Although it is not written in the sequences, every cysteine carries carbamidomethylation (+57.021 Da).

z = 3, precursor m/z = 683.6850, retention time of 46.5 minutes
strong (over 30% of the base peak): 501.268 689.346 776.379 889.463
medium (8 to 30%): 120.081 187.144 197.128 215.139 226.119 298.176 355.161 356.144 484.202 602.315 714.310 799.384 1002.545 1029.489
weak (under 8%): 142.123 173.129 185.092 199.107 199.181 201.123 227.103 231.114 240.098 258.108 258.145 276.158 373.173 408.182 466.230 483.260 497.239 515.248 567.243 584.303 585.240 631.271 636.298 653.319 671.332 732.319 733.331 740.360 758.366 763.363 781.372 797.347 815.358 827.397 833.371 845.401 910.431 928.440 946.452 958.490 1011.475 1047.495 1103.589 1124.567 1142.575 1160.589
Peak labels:
- 276.158: y2
- 501.268: y4
- 602.315: y5
- 689.346: y6
- 776.379: y7
- 889.463: y8
- 1002.545: y9
- 1103.589: y10
- 215.139: b2
- 671.332: b6
- 799.384: b7
- 946.452: b8
- 1047.495: b9
- 1160.589: b10
- 258.145: y2-H2O
- 483.260: y4-H2O
- 584.303: y5-H2O
- 758.366: y7-H2O
- 197.128: b2-H2O
- 298.176: b3-H2O
- 653.319: b6-H2O
- 781.372: b7-H2O
- 928.440: b8-H2O
- 1029.489: b9-H2O
- 1142.575: b10-H2O
- 187.144: a2
- 173.129: internal IS-CO
- 199.107: internal TP
- 201.123: internal IS
- 226.119: internal PQ
- 227.103: internal PE
- 240.098: internal EQ-H2O
- 258.108: internal EQ
- 355.161: internal PQE
- 356.144: internal PEE
- 373.173: internal SSTP
- 484.202: internal PEEQ
- 631.271: internal PEEQF
- 732.319: internal PEEQFT
- 120.081: imm F
Peptide: ITTPEEQFTLISSTPQEK
P(correct): 0.99
Modifications: none
Chemical formula: C90H145N21O33
Calculated monoisotopic mass: 2048.0314 Da
Error: +0.9 ppm
Matched intensity: 82%
Cleavages seen: 11 of 17
Taxon: Homo sapiens
Observed mass: 2048.033 Da
Stretches of unproven order: I1-T2, T3-E6, P15-Q16, E17-K18

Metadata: Source species: Homo sapiens. The peptides result from digestion with trypsin. Spectra were acquired by HCD fragmentation.